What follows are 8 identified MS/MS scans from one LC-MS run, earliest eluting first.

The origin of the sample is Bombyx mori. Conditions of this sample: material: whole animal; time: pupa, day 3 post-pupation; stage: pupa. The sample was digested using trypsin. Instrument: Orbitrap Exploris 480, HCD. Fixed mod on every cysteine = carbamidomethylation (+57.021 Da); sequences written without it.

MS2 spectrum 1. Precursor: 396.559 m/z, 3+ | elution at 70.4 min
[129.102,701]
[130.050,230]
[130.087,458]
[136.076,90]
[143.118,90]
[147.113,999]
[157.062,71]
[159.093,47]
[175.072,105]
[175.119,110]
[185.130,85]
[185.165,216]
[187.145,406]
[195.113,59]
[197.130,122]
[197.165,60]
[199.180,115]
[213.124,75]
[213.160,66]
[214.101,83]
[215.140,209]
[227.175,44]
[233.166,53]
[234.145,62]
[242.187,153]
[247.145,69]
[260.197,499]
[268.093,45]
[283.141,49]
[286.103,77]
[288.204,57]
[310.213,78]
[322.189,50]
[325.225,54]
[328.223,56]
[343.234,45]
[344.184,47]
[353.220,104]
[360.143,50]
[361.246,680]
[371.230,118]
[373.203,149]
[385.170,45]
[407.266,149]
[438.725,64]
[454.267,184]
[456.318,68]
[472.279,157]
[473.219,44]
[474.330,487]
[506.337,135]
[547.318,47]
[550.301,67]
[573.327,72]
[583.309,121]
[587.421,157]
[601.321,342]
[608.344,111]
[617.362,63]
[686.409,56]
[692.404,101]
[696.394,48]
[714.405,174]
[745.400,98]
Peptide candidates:
- VLVMHGGLFSK (prob. 99%)
Peak assignments:
- y1-H2O, 129.102
- y1-NH3, 130.087
- y1, 147.113
- a2, 185.165
- b2, 213.160
- y2, 234.145
- y7 2+, 373.203
- y8 2+, 438.725
- y6, 608.344
- y7, 745.400

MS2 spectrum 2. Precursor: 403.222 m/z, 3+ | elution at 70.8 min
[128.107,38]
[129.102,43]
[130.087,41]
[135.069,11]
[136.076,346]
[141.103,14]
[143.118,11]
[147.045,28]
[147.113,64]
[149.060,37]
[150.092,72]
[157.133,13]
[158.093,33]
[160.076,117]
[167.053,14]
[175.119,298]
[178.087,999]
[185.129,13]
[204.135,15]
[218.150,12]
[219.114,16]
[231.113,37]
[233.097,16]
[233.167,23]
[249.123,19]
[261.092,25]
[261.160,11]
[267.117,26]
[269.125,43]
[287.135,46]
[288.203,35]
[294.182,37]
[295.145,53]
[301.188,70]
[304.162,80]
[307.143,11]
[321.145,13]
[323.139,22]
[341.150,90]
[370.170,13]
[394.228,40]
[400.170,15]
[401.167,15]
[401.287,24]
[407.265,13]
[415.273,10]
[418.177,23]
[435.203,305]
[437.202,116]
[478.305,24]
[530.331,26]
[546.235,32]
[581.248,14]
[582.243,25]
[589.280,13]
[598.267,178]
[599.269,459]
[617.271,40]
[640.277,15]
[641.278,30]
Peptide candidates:
- MREEAIALFK (prob. 99%)
Peak assignments:
- y1-H2O, 129.102
- y1-NH3, 130.087
- y1, 147.113
- y3 2+, 204.135
- y2, 294.182
- b3-NH3, 400.170
- y3, 407.265
- y4, 478.305
- b4, 546.235
- a5, 589.280
- b5-H2O, 599.269
- b5, 617.271

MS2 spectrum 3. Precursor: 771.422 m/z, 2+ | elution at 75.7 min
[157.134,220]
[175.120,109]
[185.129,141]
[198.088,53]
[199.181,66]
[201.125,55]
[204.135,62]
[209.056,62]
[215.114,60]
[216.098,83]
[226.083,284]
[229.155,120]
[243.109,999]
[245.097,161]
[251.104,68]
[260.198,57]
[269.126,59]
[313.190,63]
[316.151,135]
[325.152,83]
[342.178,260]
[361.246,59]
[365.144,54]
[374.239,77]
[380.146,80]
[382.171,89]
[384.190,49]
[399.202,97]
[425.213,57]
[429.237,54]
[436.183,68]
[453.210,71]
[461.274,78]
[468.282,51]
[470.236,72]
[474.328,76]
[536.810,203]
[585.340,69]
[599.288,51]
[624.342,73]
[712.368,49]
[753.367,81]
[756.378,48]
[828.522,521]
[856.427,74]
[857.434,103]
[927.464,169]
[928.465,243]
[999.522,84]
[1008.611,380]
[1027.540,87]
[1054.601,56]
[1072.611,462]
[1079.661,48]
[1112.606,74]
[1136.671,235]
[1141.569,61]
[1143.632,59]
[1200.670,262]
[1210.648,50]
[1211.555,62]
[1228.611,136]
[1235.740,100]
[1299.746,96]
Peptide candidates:
- NQVGAPM[+15.9949]PGTVLTIK (prob. 99%)
Peak assignments:
- internal TV, 201.125
- a2, 215.114
- b2-NH3, 226.083
- b2, 243.109
- internal PM[+15.9949], 245.097
- y2, 260.198
- b3-NH3, 325.152
- b3, 342.178
- y3, 361.246
- b4-NH3, 382.171
- b4, 399.202
- b5-NH3, 453.210
- internal PGTVL, 468.282
- b5, 470.236
- y4, 474.328
- y10 2+, 536.810
- internal PM[+15.9949]PGTV, 599.288
- y8, 828.522
- y10-CH4SO, 1008.611
- y10-H2O, 1054.601
- y10, 1072.611
- y12-CH4SO, 1136.671
- y12, 1200.670
- y13-CH4SO, 1235.740
- y13, 1299.746
Another precursor seems to contribute: ALQSNVATMYSNLK [z=2] - b2 185.129, b3 313.190, y3 374.239, y4 461.274, y7 856.427, y8 927.464

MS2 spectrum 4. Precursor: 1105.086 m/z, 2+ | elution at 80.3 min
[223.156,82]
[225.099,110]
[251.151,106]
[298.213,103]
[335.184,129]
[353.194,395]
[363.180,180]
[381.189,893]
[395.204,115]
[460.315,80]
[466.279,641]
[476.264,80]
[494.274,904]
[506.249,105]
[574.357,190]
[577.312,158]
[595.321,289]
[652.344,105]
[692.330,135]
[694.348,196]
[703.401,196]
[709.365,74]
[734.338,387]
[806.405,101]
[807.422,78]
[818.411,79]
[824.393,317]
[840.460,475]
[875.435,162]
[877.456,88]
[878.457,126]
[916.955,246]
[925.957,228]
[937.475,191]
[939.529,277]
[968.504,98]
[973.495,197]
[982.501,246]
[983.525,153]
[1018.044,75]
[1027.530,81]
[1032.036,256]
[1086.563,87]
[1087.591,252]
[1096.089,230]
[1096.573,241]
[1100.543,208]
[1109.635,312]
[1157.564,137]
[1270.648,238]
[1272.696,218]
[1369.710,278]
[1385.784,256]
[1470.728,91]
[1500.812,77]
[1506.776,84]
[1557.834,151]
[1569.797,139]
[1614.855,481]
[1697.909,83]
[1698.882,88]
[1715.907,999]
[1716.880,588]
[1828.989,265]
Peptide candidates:
- VGSHITGGDLYGIVHENTLVK (prob. 99%)
Peak assignments:
- internal HI-CO, 223.156
- internal SH, 225.099
- internal HI, 251.151
- a4, 353.194
- b4-H2O, 363.180
- b4, 381.189
- internal GSHI, 395.204
- y4, 460.315
- a5, 466.279
- b5-H2O, 476.264
- b5, 494.274
- y5, 574.357
- b6-H2O, 577.312
- b6, 595.321
- b7, 652.344
- y6, 703.401
- b8, 709.365
- b16 2+, 818.411
- b9, 824.393
- y7, 840.460
- b17 2+, 875.435
- b18-H2O 2+, 916.955
- b18 2+, 925.957
- b10, 937.475
- y8, 939.529
- b19-H2O 2+, 973.495
- b19 2+, 982.501
- y18 2+, 983.525
- y19-H2O 2+, 1018.044
- b20 2+, 1032.036
- prec-H2O 2+, 1096.089
- prec-NH3 2+, 1096.573
- b11, 1100.543
- y10, 1109.635
- b12, 1157.564
- b13, 1270.648
- y11, 1272.696
- b14, 1369.710
- y12, 1385.784
- y13, 1500.812
- b15, 1506.776
- y14, 1557.834
- y15, 1614.855
- y16-NH3, 1698.882
- y16, 1715.907
- y17, 1828.989

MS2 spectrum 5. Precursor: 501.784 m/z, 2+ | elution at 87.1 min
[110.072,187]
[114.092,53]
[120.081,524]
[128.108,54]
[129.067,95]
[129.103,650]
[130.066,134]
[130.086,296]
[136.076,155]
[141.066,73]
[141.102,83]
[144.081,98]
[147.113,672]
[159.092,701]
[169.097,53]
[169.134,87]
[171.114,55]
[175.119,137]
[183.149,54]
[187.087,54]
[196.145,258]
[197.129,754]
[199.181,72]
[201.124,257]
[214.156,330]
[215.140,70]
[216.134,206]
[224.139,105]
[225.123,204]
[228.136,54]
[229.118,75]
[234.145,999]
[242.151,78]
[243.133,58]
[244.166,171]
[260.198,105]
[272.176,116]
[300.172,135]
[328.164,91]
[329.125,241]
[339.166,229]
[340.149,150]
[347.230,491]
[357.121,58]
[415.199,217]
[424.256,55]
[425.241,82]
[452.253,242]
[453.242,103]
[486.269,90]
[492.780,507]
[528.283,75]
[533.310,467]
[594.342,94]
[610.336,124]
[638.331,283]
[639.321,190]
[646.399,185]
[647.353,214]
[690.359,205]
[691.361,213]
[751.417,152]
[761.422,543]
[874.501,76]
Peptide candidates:
- QLDLWLSK (prob. 99%)
Peak assignments:
- y1-H2O, 129.103
- y1-NH3, 130.086
- y1, 147.113
- immonium W, 159.092
- internal LS, 201.124
- a2, 214.156
- y2-H2O, 216.134
- b2-H2O, 224.139
- b2-NH3, 225.123
- internal LD, 229.118
- y2, 234.145
- b2, 242.151
- internal LW-CO, 272.176
- internal LW, 300.172
- b3-H2O, 339.166
- b3-NH3, 340.149
- y3, 347.230
- internal DLW, 415.199
- b4-H2O, 452.253
- prec-H2O 2+, 492.780
- internal LDLW, 528.283
- y4, 533.310
- b5-H2O, 638.331
- b5-NH3, 639.321
- y5, 646.399
- b6-H2O, 751.417
- y6, 761.422
- y7, 874.501

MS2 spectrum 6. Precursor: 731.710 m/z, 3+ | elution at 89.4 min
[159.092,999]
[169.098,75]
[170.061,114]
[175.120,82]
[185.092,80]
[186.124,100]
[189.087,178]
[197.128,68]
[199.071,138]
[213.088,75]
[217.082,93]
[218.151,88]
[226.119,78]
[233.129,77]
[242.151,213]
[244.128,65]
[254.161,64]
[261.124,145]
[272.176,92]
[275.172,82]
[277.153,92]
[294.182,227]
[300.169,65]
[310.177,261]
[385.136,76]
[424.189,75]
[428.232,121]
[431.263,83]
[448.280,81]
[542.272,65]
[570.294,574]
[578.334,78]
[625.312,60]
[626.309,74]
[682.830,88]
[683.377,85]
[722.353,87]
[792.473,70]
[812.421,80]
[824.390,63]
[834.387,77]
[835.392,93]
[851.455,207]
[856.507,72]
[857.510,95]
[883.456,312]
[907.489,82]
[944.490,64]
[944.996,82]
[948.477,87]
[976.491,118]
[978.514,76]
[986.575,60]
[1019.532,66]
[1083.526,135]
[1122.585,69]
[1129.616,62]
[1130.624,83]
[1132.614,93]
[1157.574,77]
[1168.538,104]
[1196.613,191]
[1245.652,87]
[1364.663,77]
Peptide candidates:
- GAIWPRPQM[+15.9949]QSIEIPYYK (prob. 90%)
Peak assignments:
- immonium W, 159.092
- internal PQ, 226.119
- internal PY-CO, 233.129
- b3, 242.151
- internal PR, 254.161
- internal PY, 261.124
- internal IW-CO, 272.176
- internal IW, 300.169
- y2, 310.177
- internal PYY, 424.189
- b4, 428.232
- y4, 570.294
- b11-NH3 2+, 626.309
- y5, 683.377
- y6, 812.421
- y14-CH4SO 2+, 851.455
- y14 2+, 883.456
- y7-H2O, 907.489
- y15-CH4SO 2+, 944.490
- y15-CH4SO 2+ iso1, 944.996
- y15 2+, 976.491
- y9-H2O, 1122.585

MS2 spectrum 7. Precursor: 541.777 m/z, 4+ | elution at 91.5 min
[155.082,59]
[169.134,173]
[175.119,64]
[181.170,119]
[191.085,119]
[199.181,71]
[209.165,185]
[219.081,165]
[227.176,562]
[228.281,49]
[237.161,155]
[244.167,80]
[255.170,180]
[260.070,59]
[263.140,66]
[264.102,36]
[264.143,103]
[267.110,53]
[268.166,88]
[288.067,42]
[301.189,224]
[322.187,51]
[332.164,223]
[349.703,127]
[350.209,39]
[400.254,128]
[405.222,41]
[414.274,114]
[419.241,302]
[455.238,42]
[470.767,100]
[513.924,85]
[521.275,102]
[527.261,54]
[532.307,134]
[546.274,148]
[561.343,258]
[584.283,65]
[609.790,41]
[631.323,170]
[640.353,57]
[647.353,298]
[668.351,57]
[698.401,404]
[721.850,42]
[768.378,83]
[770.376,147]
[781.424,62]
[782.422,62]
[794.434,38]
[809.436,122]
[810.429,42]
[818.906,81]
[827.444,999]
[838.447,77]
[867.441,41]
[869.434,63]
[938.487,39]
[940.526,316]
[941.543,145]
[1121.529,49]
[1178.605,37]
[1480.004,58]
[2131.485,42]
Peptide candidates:
- M[+15.9949]AIPVPPGFYHAVHPDPFR (prob. 99%)
Peak assignments:
- b2-CH4SO, 155.082
- y1, 175.119
- a2, 191.085
- b2, 219.081
- b3-CH4SO, 268.166
- y2, 322.187
- b3, 332.164
- internal AVHP, 405.222
- y3, 419.241
- y13 3+, 513.924
- y14 3+, 546.274
- b6-CH4SO, 561.343
- y5, 631.323
- y12 2+, 721.850
- y6, 768.378
- y13 2+, 770.376
- y14 2+, 818.906
- y7, 867.441
- y8, 938.487

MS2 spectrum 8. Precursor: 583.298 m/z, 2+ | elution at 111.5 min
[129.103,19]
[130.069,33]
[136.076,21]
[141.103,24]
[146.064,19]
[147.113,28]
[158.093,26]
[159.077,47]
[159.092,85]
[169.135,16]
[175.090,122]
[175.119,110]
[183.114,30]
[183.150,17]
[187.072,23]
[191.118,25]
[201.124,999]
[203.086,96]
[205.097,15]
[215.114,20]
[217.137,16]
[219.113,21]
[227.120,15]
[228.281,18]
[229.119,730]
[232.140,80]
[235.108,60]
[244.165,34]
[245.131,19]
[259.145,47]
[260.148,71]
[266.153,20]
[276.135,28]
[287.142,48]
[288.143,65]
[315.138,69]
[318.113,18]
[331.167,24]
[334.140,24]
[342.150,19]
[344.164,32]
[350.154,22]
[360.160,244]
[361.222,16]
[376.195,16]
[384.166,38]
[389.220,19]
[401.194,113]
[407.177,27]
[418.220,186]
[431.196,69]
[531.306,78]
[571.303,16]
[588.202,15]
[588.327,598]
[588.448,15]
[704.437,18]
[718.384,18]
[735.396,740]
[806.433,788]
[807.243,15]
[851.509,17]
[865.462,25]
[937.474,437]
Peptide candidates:
- DLMAFGIWGR (prob. 99%)
Peak assignments:
- y1-NH3, 158.093
- immonium W, 159.092
- internal MA-CO, 175.090
- y1, 175.119
- internal AF-CO, 191.118
- a2, 201.124
- internal MA, 203.086
- internal FG, 205.097
- y2-NH3, 215.114
- internal LM-CO, 217.137
- internal AF, 219.113
- b2, 229.119
- y2, 232.140
- internal LM, 245.131
- internal AFG, 276.135
- b3-H2O, 342.150
- internal MAF, 350.154
- b3, 360.160
- internal AFGI, 389.220
- y3-NH3, 401.194
- internal MAFG, 407.177
- y3, 418.220
- b4, 431.196
- y4, 531.306
- y5-NH3, 571.303
- y5, 588.327
- y6, 735.396
- y7, 806.433
- y8, 937.474